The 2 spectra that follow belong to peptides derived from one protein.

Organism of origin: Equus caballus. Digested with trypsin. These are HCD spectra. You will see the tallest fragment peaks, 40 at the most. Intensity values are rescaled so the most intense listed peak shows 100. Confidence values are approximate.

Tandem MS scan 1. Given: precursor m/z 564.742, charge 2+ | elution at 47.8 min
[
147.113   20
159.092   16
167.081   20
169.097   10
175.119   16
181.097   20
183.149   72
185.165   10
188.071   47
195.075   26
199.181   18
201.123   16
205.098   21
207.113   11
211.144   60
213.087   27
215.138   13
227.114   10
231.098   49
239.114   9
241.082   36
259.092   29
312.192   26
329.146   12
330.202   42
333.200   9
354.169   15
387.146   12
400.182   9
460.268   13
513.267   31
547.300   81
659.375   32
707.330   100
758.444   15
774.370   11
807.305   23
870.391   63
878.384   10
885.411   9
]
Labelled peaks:
y1 +W	205.098
y3 +RV	460.268
y4 +S	547.300
y5 +C(cam)	707.330
y5++	354.169
y6 +Y	870.391
b2 +EE	259.092
b2-H2O	241.082
b6-H2O	807.305
a2	231.098
W immonium	159.092
Possible sequences:
#1 EEYC(cam)SRVW (0.99)

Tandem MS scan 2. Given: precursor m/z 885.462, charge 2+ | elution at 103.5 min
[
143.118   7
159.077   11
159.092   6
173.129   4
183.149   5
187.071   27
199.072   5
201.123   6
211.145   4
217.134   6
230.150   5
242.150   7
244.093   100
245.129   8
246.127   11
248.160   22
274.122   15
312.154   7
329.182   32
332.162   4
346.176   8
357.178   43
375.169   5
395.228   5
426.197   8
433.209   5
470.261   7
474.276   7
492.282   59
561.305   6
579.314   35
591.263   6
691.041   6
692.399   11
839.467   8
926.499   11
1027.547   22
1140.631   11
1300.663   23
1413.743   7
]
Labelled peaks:
y2 +TK	248.160
y3 +F	395.228
y4 +P	492.282
y5 +S	579.314
y6 +I	692.399
y7 +F	839.467
y8 +S	926.499
y9 +T	1027.547
y10 +I	1140.631
y11 +C(cam)	1300.663
y12 +I	1413.743
b2 +DA	187.071
b3 +G	244.093
b4 +L	357.178
b5 +I	470.261
y2-H2O	230.150
y4-H2O	474.276
y5-H2O	561.305
a2	159.077
a4	329.182
int. IS-CO	173.129
int. IS	201.123
int. PF-CO	217.134
int. AGL	242.150
int. PF	245.129
int. IC(cam)-CO	246.127
int. IC(cam)	274.122
int. SPF	332.162
int. PFT	346.176
int. C(cam)IT	375.169
int. SPFT	433.209
Possible sequences:
#1 DAGLIC(cam)ITSFISPFTK (0.99)

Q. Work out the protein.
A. 3'-phosphoadenosine 5'-phosphosulfate synthase 2 (PAPSS2, A0A3Q2HJZ9).

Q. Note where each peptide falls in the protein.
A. DAGLICITSFISPFTK (112-127), EEYCSRVW (344-351).

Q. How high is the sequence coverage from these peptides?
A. In residues: 24 of 620, or 4%.